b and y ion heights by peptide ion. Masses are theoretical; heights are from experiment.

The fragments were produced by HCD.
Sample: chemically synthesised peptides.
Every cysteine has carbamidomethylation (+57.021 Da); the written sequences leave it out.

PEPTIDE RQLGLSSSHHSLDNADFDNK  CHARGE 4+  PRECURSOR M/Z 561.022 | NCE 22
511.590 [100] = b14+++
535.269 [93] = b15+++
638.278 [86] = y5
638.284 [86] = y11++
573.612 [72] = b16+++
523.251 [44] = y4
473.576 [43] = b13+++
766.882 [42] = b14++
660.977 [32] = b18+++
709.860 [31] = b13++
837.361 [27] = y15++
455.272 [27] = b4
261.156 [25] = y2
709.315 [23] = y6
793.845 [19] = y14++
568.357 [19] = b5
558.577 [18] = y15+++
938.385 [13] = y8
802.400 [12] = b15++
595.805 [12] = b11++
823.358 [12] = y7
859.914 [11] = b16++
435.234 [11] = b12+++
652.347 [9] = b12++
412.183 [9] = y7++
376.183 [9] = y3
355.161 [7] = y6++
750.329 [7] = y13++
328.198 [7] = b6++
319.643 [6] = y5++
706.813 [6] = y12++
228.140 [5] = b4++
469.696 [4] = y8++
147.113 [4] = y1
397.539 [4] = b11+++
622.634 [3] = b17+++
262.129 [3] = y4++
698.991 [3] = b19+++
615.278 [2] = y17+++
483.759 [2] = b9++
285.167 [1] = b2
398.251 [1] = b3
371.714 [1] = b7++

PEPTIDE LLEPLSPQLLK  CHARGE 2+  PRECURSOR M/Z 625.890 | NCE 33
227.175 [100] = b2
895.561 [90] = y8
448.284 [50] = y8++
598.392 [49] = y5
685.424 [31] = y6
1024.604 [21] = y9
356.218 [17] = b3
798.508 [11] = y7
147.113 [11] = y1
260.197 [6] = y2
373.281 [5] = y3
1137.688 [2] = y10
299.700 [2] = y5++
343.216 [2] = y6++
501.340 [2] = y4
399.758 [1] = y7++
512.805 [1] = y9++
653.387 [1] = b6

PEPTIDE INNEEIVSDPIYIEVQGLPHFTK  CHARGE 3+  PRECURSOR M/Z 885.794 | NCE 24
629.341 [100] = y5
972.017 [97] = y17++
1028.559 [67] = y18++
922.483 [56] = y16++
799.446 [56] = y7
1093.081 [52] = y19++
600.262 [51] = b5
228.134 [48] = b2
821.454 [38] = y14++
1155.616 [36] = y10
878.967 [33] = y15++
927.505 [30] = y8
471.220 [29] = b4
713.346 [27] = b6
1268.700 [25] = y11
1026.573 [24] = y9
1214.623 [23] = y21++
1157.602 [20] = y20++
1431.763 [18] = y12
812.415 [16] = b7
342.177 [15] = b3
1224.611 [15] = b11
147.113 [15] = y1
395.229 [14] = y3
248.160 [12] = y2
1641.900 [11] = y14
1014.474 [10] = b9
742.425 [9] = y6
634.854 [8] = y11++

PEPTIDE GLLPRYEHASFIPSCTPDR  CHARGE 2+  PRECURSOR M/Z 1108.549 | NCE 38
175.119 [100] = y1
832.362 [54] = y7
966.955 [27] = y16++
387.199 [24] = y3
829.457 [23] = b7
1271.653 [21] = b11
1387.642 [19] = y12
562.796 [13] = b10++
1250.583 [11] = y11
945.446 [11] = y8
1179.546 [10] = y10
1384.737 [9] = b12
171.113 [8] = b2
636.330 [7] = b11++
519.280 [6] = b9++

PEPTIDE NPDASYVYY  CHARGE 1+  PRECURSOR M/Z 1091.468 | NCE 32
398.167 [100] = b4
212.103 [90] = b2
485.199 [76] = b5
327.130 [42] = b3
648.262 [33] = b6
345.145 [30] = y2
747.331 [22] = b7

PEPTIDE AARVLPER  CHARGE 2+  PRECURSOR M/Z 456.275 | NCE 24
737.430 [100] = b7
175.119 [88] = y1
511.335 [21] = b5
613.367 [19] = y5
401.214 [14] = y3
514.298 [14] = y4
299.183 [9] = b3
143.081 [6] = b2
385.238 [3] = y6++
304.698 [2] = b6++

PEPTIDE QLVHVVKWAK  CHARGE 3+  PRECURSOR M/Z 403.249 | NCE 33
404.229 [100] = y3
434.264 [95] = y7++
147.113 [88] = y1
532.324 [81] = y4
631.393 [63] = y5
218.150 [55] = y2
730.461 [41] = y6
483.798 [19] = y8++
365.734 [13] = y6++
478.277 [12] = b4
316.200 [11] = y5++
242.150 [9] = b2
867.520 [8] = y7
266.666 [5] = y4++
676.414 [5] = b6

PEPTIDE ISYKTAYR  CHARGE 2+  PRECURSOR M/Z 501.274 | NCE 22
492.282 [100] = b4
444.732 [97] = y7++
401.216 [66] = y6++
510.267 [50] = y4
801.425 [29] = y6
638.362 [27] = y5
201.123 [18] = b2
888.457 [16] = y7
409.219 [8] = y3
175.119 [7] = y1
319.685 [6] = y5++
593.329 [3] = b5
827.430 [3] = b7
338.182 [3] = y2
364.187 [2] = b3
664.366 [2] = b6

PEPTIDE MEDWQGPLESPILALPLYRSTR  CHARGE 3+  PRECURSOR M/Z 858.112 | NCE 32
942.041 [100] = y17++
913.530 [45] = y16++
376.117 [26] = b3
1006.070 [22] = y18++
743.941 [21] = y13++
808.462 [11] = y14++
700.425 [11] = y12++
261.090 [9] = b2
1156.624 [8] = y20++
1099.110 [7] = y19++
175.119 [4] = y1
892.500 [4] = y7
865.004 [4] = y15++
562.197 [4] = b4
690.255 [2] = b5
1399.842 [2] = y12
1076.621 [2] = y9
446.754 [2] = y7++
595.356 [2] = y10++
747.277 [1] = b6
503.296 [1] = y8++
1005.584 [1] = y8
519.300 [1] = y4
363.199 [1] = y3
538.814 [1] = y9++
1486.874 [1] = y13
276.167 [1] = y2

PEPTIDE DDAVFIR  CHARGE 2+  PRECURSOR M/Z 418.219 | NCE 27
435.271 [100] = y3
605.377 [59] = y5
534.340 [56] = y4
231.061 [55] = b2
302.098 [38] = b3
175.119 [13] = y1
288.203 [10] = y2
720.404 [3] = y6
401.167 [3] = b4
267.674 [1] = y4++
303.192 [1] = y5++
548.235 [1] = b5